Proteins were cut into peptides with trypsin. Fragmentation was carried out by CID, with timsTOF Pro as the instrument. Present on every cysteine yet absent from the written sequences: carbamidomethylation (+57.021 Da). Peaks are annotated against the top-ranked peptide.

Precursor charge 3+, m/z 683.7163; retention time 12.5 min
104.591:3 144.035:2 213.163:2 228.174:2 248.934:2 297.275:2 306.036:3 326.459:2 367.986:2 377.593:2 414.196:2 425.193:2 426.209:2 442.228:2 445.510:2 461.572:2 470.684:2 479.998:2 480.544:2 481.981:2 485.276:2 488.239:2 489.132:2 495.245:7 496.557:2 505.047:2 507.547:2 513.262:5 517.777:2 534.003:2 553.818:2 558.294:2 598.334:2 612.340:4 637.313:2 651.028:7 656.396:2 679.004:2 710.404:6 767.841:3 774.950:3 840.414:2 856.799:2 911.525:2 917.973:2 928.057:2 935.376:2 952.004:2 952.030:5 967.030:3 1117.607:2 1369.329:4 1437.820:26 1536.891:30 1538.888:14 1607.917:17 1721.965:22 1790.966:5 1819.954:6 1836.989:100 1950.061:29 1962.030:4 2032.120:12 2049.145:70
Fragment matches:
mz,ion
213.163,b2
414.196,internal LDNA
442.228,b4
513.262,b5
612.340,b6
710.404,y12-H2O 2+
911.525,y8
952.030,b17 2+
967.030,y17-NH3 2+
1437.820,y12
1536.891,y13
1607.917,y14
1721.965,y15
1819.954,y16-NH3
1836.989,y16
1950.061,y17
2049.145,p
Shortlist:
* VLDNAVT(fo)QIRPLQQQGIK: less likely, 30%
* VLDNAVTQIRPLQQQGIK(fo): less likely, 10%
* anything else: about even, 60%
Observed mass: 2048.127 Da